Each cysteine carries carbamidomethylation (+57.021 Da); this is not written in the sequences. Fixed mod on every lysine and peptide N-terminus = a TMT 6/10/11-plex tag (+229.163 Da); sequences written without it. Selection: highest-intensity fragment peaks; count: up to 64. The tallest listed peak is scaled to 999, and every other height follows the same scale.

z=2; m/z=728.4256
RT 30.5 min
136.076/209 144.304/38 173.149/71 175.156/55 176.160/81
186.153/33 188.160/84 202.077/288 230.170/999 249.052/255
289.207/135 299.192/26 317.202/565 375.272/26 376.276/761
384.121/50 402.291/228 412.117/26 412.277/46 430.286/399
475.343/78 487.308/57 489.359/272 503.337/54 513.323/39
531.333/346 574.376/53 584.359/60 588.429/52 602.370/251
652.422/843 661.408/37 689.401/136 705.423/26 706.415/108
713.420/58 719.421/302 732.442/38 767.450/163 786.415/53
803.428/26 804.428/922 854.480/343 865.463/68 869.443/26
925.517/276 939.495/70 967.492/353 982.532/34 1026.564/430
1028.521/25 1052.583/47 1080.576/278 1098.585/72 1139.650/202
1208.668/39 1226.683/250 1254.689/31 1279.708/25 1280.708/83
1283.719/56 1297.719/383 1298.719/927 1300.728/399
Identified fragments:
y1 +K 376.28
y2 +L 489.36
y3 +Y 652.42
y4 +D 767.45
y5 +S 854.48
y6 +A 925.52
y7 +T 1026.56
y8 +I 1139.65
b1 +S 317.20
b2 +I 430.29
b3 +T 531.33
b4 +A 602.37
b5 +S 689.40
b6 +D 804.43
b7 +Y 967.49
b8 +L 1080.58
b2-H2O 412.28
b3-H2O 513.32
b4-H2O 584.36
b6-H2O 786.42
a1 289.21
a2 402.29
a3 503.34
a4 574.38
a5 661.41
a7 939.50
a8 1052.58
p-H2O^2 719.42
imm. Y 136.08
tag ion 230.17
Sequence: SITASDYLK - near certain
PTMs: only the fixed ones
Explained intensity: 69%
Observed mass: 1454.837 Da
Residues whose order the peaks leave open: none

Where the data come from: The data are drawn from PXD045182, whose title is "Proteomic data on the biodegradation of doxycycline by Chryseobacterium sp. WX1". This sample is of Chryseobacterium sp. P567 origin. Conditions of this sample: strain: WX1; material: cells; time: 24 h; medium: doxycycline degradation medium. Peptides were produced with trypsin as the protease. These are HCD spectra acquired on Orbitrap Exploris 480.